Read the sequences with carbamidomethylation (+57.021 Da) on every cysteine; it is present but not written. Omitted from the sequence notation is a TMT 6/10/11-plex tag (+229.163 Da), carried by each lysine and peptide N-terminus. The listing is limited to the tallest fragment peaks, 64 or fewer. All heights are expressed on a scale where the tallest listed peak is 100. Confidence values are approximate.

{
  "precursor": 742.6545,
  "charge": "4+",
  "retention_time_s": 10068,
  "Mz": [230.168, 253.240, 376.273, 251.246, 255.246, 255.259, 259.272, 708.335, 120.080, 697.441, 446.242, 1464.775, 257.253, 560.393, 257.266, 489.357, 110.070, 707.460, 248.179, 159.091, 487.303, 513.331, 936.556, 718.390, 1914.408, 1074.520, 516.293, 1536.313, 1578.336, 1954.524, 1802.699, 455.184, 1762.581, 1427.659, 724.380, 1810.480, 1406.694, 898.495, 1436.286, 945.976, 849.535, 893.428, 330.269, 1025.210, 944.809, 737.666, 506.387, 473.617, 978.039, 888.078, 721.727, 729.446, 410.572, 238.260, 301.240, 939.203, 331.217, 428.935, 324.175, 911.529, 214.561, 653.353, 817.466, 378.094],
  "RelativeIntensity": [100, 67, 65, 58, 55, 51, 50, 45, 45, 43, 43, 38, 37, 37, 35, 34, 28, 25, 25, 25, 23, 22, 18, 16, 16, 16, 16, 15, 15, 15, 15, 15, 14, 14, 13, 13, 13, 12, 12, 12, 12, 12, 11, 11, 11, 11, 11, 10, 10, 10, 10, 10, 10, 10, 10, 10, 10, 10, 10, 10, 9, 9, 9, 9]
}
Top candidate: TN(deam)FDVNWKPDNQISAAFALK
Conf.: 99%
Next best: nothing close
Formula: C128[13C]12H214N29[15N]3O38
Monoisotopic mass: 2966.6110 Da
From protein: Uncharacterized protein (MGAL_10B061816, A0A8B6HNF3)
Position in protein: 12-31
Stretches of unproven order: F3-D4, V5-K8, P9-S14
Peak annotations: 120.080 = immonium F, 159.091 = immonium W, 230.168 = cleaved tag, 331.217 = b1, 376.273 = y1, 446.242 = b2, 455.184 = internal-PDNQ, 489.357 = y2, 560.393 = y3, 707.460 = y4, 708.335 = b4, 724.380 = b8-NH3^2, 849.535 = y6, 1464.775 = b8

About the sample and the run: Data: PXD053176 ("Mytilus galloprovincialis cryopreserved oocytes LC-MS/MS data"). Sample: Mytilus galloprovincialis. Experimental condition: material: oocytes; multiplexed conditions: seawater control, DMSO 1.5 M, ethylene glycol 1.5 M, each cryoprotectant with flash freezing or monitored slow freezing; fraction: 7. Digestion of the proteins employed trypsin. The instrument in this experiment was LTQ Orbitrap Elite.